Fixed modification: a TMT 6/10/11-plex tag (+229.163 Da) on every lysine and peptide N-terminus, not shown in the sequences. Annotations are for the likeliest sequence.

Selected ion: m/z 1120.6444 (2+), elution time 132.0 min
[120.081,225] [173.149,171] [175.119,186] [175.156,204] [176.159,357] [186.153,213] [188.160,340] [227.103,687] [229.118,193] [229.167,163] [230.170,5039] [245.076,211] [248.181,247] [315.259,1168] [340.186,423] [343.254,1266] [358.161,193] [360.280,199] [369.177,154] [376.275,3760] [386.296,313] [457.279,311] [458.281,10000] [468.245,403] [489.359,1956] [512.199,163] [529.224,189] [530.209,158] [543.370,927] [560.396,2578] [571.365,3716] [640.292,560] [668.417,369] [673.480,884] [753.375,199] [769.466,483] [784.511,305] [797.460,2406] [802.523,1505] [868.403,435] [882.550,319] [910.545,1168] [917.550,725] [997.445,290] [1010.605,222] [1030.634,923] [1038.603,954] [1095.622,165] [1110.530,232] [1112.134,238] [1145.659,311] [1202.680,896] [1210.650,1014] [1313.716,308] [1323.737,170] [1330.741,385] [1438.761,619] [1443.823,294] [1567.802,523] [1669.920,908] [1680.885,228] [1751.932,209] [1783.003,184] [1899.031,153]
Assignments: 227.103 [internal PE], 229.118 [internal DL], 230.170 [whole tag], 245.076 [internal DE], 315.259 [a1], 340.186 [internal LPE], 343.254 [b1], 358.161 [internal IDE], 376.275 [y1], 458.281 [b2], 468.245 [internal PELQ], 489.359 [y2], 543.370 [a3], 560.396 [y3], 571.365 [b3], 640.292 [internal PELQGD], 668.417 [b4], 673.480 [y4], 769.466 [a5], 784.511 [y5-H2O], 797.460 [b5], 802.523 [y5], 882.550 [a6], 910.545 [b6], 917.550 [y6], 1010.605 [a7], 1030.634 [y7], 1038.603 [b7], 1095.622 [b8], 1112.134 [precursor-NH3(2+)], 1145.659 [y8], 1202.680 [y9], 1210.650 [b9], 1313.716 [y10-NH3], 1323.737 [b10], 1330.741 [y10], 1438.761 [b11], 1443.823 [y11], 1567.802 [b12], 1669.920 [y13], 1680.885 [b13], 1751.932 [b14], 1783.003 [y14]
Best hit: IDLPELQGDIDEIAIK (confident)
Formula: C95[13C]8H172N20[15N]2O32
Mass error: +1.1 ppm
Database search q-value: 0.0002
Order taken from the database: none

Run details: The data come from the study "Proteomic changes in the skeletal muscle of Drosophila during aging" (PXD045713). Material from Drosophila melanogaster was analysed. Proteins were subjected to digestion with trypsin. Fragmentation was carried out by HCD, with Orbitrap Fusion as the instrument.